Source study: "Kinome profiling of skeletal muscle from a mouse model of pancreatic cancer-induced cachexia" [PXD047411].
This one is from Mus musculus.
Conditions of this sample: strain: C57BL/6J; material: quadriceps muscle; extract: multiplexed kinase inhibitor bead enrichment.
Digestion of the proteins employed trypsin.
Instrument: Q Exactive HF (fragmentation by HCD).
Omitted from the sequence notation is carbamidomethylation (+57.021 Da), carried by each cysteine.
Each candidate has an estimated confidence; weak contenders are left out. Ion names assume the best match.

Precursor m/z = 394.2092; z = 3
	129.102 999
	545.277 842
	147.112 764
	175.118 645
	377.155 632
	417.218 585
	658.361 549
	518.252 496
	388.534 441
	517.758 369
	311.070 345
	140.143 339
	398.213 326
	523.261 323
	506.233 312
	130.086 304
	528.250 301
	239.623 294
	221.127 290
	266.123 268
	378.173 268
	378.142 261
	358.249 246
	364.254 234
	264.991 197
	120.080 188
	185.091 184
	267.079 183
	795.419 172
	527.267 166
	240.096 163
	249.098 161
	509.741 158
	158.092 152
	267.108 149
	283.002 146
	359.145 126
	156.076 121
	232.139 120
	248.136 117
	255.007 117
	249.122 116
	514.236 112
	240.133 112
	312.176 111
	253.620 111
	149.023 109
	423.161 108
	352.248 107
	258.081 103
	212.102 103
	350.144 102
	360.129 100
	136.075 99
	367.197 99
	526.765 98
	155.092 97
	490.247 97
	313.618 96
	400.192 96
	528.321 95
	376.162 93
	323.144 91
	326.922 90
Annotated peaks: 175.12: y1 | 417.22: y3 | 545.28: y4 | 658.36: y5 | 795.42: y6 | 398.21: y6^2 | 526.77: y8^2 | 523.26: b4 | 158.09: y1-NH3 | 400.19: y3-NH3 | 527.27: y4-H2O | 528.25: y4-NH3 | 517.76: y8-H2O^2 | 518.25: y8-NH3^2 | 240.13: b2-NH3 | 120.08: b2-H2O^2 | 185.09: b3-NH3^2 | 506.23: b4-NH3 | 253.62: b4-NH3^2 | 388.53: p-NH3^3 | 249.10: EH-H2O internal | 267.11: EH internal
Sequence: KQEHLQNQR (0.99)
Precursor error: -4.3 ppm
Share of listed intensity explained: 44%
Backbone bonds with an ion: 6 of 8
Protein: Xin actin-binding repeat-containing protein 2 (Xirp2, Q4U4S6)
Organism: Mus musculus
Residues the ladder does not order: Q2-E3, N7-Q8